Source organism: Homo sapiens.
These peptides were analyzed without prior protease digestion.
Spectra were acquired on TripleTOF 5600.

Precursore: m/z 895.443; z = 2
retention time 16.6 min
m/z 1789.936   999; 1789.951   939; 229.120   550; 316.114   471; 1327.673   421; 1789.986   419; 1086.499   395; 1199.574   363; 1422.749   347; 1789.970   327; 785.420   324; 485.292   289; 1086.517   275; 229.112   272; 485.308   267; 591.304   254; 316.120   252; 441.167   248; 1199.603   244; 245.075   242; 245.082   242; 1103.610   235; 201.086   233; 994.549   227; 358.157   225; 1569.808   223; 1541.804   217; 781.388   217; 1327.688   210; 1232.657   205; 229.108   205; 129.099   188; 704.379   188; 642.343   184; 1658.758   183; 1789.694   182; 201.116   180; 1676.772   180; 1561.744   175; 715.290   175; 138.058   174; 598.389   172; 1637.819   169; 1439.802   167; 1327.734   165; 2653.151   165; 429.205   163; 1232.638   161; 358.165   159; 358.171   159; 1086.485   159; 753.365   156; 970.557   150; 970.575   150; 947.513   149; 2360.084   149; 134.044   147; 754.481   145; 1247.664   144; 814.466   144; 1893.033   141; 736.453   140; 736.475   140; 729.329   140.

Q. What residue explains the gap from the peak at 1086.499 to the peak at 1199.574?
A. A difference of 113.075 is observed; it matches leucine or isoleucine (L/I), residue mass 113.084.

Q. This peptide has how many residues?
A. Its length is 16 residues.

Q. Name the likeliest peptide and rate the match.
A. IDEAEEGVKDLKIESD, probability 0.99

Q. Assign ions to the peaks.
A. 134.044 y1; 201.116 a2; 229.120 b2; 316.114 internal DEA; 358.157 b3; 429.205 b4; 485.308 internal KDLK; 591.304 y5; 704.379 y6; 781.388 y14^2; 785.420 b14^2; 947.513 y8; 1086.499 b10; 1103.610 y10; 1199.574 b11; 1232.638 y11; 1327.673 b12; 1422.749 b13-H2O; 1541.804 a14; 1561.744 y14; 1569.808 b14; 1658.758 y15-H2O; 1676.772 y15

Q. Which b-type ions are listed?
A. b2, b3, b4, b10, b11, b12 and b14.

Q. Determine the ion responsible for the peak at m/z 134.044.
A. The ion at m/z 134.044 is y1, corresponding to the last residue (D), charge 1+.